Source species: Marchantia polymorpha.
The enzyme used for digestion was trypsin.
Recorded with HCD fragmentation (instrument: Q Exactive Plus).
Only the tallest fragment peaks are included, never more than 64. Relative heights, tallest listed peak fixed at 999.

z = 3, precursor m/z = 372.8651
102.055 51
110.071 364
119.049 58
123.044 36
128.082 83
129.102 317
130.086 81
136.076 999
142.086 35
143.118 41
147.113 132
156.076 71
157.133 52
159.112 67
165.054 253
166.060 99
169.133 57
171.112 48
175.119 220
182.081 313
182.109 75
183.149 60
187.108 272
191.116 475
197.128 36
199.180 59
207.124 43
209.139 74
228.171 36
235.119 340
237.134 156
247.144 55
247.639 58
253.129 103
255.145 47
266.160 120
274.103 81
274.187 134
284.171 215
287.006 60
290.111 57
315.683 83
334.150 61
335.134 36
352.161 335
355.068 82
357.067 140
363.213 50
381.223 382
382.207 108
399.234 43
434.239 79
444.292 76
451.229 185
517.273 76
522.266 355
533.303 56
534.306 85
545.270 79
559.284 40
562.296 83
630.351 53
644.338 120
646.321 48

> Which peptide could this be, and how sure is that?
DVHVAVDPHK
Confidence: confident

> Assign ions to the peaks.
imm H 110.071; y1-H2O 129.102; y1-NH3 130.086; y1 147.113; a2 187.108; y3²⁺ 191.116; y2-H2O 266.160; y2 284.171; b3-H2O 334.150; b3 352.161; y3-H2O 363.213; y3 381.223; b4 451.229; b5 522.266

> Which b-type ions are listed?
b3, b4 and b5.

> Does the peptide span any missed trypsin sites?
Missed sites: 0.